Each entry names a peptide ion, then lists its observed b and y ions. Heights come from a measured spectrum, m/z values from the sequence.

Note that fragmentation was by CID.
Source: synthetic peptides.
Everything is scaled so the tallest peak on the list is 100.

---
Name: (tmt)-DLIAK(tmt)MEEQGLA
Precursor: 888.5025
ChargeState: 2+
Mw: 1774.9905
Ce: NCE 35
ms2:
  345.197: 14  # b1
  458.281: 11  # b2
  565.854: 7  # b6 2+
  571.365: 11  # b3
  630.375: 19  # b7 2+
  642.402: 6  # b4
  694.897: 32  # b8 2+
  716.408: 1  # y11 2+
  758.926: 50  # b9 2+
  787.437: 95  # b10 2+
  843.979: 100  # b11 2+
  999.660: 6  # b5
  1130.701: 3  # b6
  1134.603: 6  # y8
  1205.640: 13  # y9
  1259.743: 4  # b7
  1318.724: 5  # y10
  1388.786: 3  # b8
  1431.808: 7  # y11

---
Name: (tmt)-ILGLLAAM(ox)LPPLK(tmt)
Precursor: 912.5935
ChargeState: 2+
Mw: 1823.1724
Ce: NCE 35
ms2:
  343.254: 6  # b1
  376.276: 33  # y1
  456.338: 8  # b2
  472.296: 2  # y6 2+
  489.360: 12  # y2
  513.360: 8  # b3
  586.413: 10  # y3
  626.444: 20  # b4
  656.417: 6  # y10 2+
  683.465: 82  # y4
  684.928: 51  # y11 2+
  739.528: 20  # b5
  796.549: 49  # y5
  810.565: 24  # b6
  881.602: 100  # b7
  943.585: 12  # y6
  1014.622: 6  # y7
  1028.638: 27  # b8
  1085.659: 8  # y8
  1141.722: 37  # b9
  1198.743: 6  # y9
  1311.827: 6  # y10
  1368.849: 6  # y11
  1448.911: 12  # b12
  1481.933: 12  # y12

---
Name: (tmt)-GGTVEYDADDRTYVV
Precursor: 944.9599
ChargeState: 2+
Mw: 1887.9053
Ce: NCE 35
ms2:
  287.192: 2  # b1
  344.213: 2  # b2
  445.261: 7  # b3
  544.329: 12  # b4
  637.367: 35  # y5
  673.372: 24  # b5
  704.831: 7  # b11 2+
  752.394: 100  # y6
  755.355: 4  # b12 2+
  836.435: 27  # b6
  867.421: 3  # y7
  886.420: 31  # b14 2+
  951.462: 31  # b7
  1022.499: 6  # b8
  1053.485: 5  # y9
  1137.526: 68  # b9
  1216.548: 12  # y10
  1252.553: 28  # b10
  1345.591: 5  # y11
  1444.659: 3  # y12
  1545.707: 1  # y13
  1602.728: 2  # y14

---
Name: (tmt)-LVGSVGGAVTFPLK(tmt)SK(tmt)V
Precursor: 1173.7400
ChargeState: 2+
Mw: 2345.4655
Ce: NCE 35
ms2:
  343.254: 6  # b1
  442.323: 11  # b2
  475.344: 3  # y2
  499.344: 10  # b3
  562.376: 7  # y3
  586.376: 24  # b4
  685.445: 18  # b5
  689.447: 2  # y8 2+
  738.981: 3  # y9 2+
  742.466: 13  # b6
  774.500: 4  # y10 2+
  799.488: 23  # b7
  803.011: 4  # y11 2+
  831.521: 9  # y12 2+
  870.525: 43  # b8
  881.056: 6  # y13 2+
  893.056: 14  # b14 2+
  919.634: 18  # y4
  924.572: 1  # y14 2+
  936.572: 3  # b15 2+
  953.082: 10  # y15 2+
  969.593: 41  # b9
  1002.617: 20  # y16 2+
  1032.718: 6  # y5
  1070.641: 30  # b10
  1115.201: 66  # b16 2+
  1129.771: 100  # y6
  1217.709: 11  # b11
  1276.839: 30  # y7
  1377.887: 49  # y8
  1427.846: 4  # b13
  1476.955: 18  # y9
  1547.993: 5  # y10
  1605.014: 9  # y11
  1662.035: 30  # y12
  1761.104: 5  # y13
  1785.104: 5  # b14
  1848.136: 5  # y14
  1872.136: 2  # b15
  1905.157: 13  # y15

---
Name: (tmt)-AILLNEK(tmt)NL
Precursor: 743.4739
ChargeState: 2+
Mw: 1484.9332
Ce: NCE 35
ms2:
  301.207: 24  # b1
  414.291: 33  # b2
  480.290: 1  # y6 2+
  527.375: 47  # b3
  593.374: 2  # y8 2+
  603.403: 26  # y3
  620.905: 40  # b7 2+
  640.460: 25  # b4
  677.927: 100  # b8 2+
  732.445: 11  # y4
  754.502: 15  # b5
  846.488: 50  # y5
  883.545: 26  # b6
  959.572: 48  # y6
  1072.656: 52  # y7
  1185.740: 27  # y8
  1240.803: 1  # b7

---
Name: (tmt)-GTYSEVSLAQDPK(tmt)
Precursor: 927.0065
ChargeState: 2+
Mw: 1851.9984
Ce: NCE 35
ms2:
  376.276: 34  # y1
  388.239: 4  # b2
  473.328: 100  # y2
  551.303: 2  # b3
  588.355: 7  # y3
  608.343: 1  # y9 2+
  638.335: 3  # b4
  716.414: 5  # y4
  767.377: 8  # b5
  787.451: 6  # y5
  866.446: 11  # b6
  900.535: 8  # y6
  953.478: 9  # b7
  987.567: 5  # y7
  1066.562: 6  # b8
  1086.636: 4  # y8
  1137.599: 10  # b9
  1215.678: 1  # y9
  1265.657: 7  # b10
  1380.684: 95  # b11
  1477.737: 1  # b12

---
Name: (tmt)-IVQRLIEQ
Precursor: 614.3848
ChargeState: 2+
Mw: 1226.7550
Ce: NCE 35
ms2:
  276.119: 2  # y2
  343.254: 28  # b1
  363.745: 11  # b4 2+
  420.287: 7  # b5 2+
  442.323: 9  # b2
  443.261: 2  # y7 2+
  476.829: 15  # b6 2+
  502.287: 3  # y4
  541.350: 100  # b7 2+
  570.381: 7  # b3
  658.388: 3  # y5
  726.482: 2  # b4
  786.447: 6  # y6
  839.566: 2  # b5
  885.515: 23  # y7
  952.651: 5  # b6
  1081.693: 5  # b7

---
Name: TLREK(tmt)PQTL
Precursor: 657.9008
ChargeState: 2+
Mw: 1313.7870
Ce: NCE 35
ms2:
  215.139: 4  # b2
  233.150: 1  # y2
  371.240: 19  # b3
  429.274: 38  # b5 2+
  458.261: 22  # y4
  472.784: 11  # y6 2+
  477.800: 6  # b6 2+
  500.283: 47  # b4
  541.830: 89  # b7 2+
  550.835: 31  # y7 2+
  592.353: 100  # b8 2+
  607.377: 4  # y8 2+
  815.519: 65  # y5
  857.541: 22  # b5
  944.561: 22  # y6
  954.593: 1  # b6
  1082.652: 3  # b7
  1100.662: 2  # y7

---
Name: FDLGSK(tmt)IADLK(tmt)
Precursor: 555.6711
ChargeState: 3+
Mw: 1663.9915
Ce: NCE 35
ms2:
  263.103: 7  # b2
  376.187: 45  # b3
  394.758: 3  # y5 2+
  433.208: 4  # b4
  439.253: 26  # b6 2+
  489.360: 40  # y2
  495.795: 73  # b7 2+
  520.240: 5  # b5
  531.313: 41  # b8 2+
  573.387: 18  # y6 2+
  588.827: 35  # b9 2+
  604.387: 91  # y3
  616.903: 13  # y7 2+
  645.369: 44  # b10 2+
  675.424: 100  # y4
  701.955: 13  # y9 2+
  759.469: 2  # y10 2+
  788.508: 27  # y5
  877.498: 6  # b6

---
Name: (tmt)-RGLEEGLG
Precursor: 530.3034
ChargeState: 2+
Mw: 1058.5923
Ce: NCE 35
ms2:
  189.123: 3  # y2
  343.213: 49  # b4 2+
  375.187: 1  # y4
  386.271: 6  # b1
  407.735: 88  # b5 2+
  436.245: 84  # b6 2+
  443.293: 2  # b2
  492.787: 100  # b7 2+
  556.377: 3  # b3
  685.419: 8  # b4
  814.462: 7  # b5
  871.484: 26  # b6

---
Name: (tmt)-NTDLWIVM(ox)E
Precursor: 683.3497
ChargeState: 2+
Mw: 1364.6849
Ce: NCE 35
ms2:
  295.096: 62  # y2
  344.213: 2  # b1
  394.164: 51  # y3
  445.261: 1  # b2
  507.248: 29  # y4
  560.288: 5  # b3
  673.372: 19  # b4
  693.328: 11  # y5
  806.412: 2  # y6
  859.451: 56  # b5
  972.535: 98  # b6
  1071.604: 100  # b7
  1218.639: 1  # b8